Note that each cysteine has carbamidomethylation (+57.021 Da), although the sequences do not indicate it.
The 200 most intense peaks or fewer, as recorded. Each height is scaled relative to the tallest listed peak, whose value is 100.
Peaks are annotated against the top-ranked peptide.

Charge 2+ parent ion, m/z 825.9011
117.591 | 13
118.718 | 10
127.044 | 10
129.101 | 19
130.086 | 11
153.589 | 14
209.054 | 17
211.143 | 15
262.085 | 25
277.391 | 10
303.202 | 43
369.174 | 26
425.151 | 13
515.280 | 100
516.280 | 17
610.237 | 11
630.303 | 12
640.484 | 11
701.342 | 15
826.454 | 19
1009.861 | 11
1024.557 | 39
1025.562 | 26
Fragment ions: 303.202 is y2; 515.280 is y4; 630.303 is y5; 701.342 is y6; 1024.557 is y9; 129.101 is y1-H2O; 130.086 is y1-NH3; 211.143 is int(PI); 262.085 is int(M[Oxidation]N); 369.174 is int(PDK[Formyl]); 516.280 is y4 isotope; 1025.562 is y9 isotope
Possible peptides: {"TTM[Oxidation]NYPIIADPDK[Formyl]K": "low, 40%"}

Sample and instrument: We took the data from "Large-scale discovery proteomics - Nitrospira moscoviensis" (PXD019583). This sample is of Nitrospira moscoviensis origin. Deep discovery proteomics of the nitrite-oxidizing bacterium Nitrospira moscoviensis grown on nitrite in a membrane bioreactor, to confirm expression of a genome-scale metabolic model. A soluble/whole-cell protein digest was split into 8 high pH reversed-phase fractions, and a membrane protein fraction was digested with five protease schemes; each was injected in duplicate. Sample details: run type: fraction series; strain: M-1; genome: NZ_CP011801.1; material: cells; medium: NOB mineral salts medium with nitrite; setting: membrane bioreactor, steady state; extract: soluble protein fraction, high pH reversed-phase fractionated; fraction: high pH fraction 3. Proteins were proteolysed with trypsin. The instrument in this experiment was Q Exactive.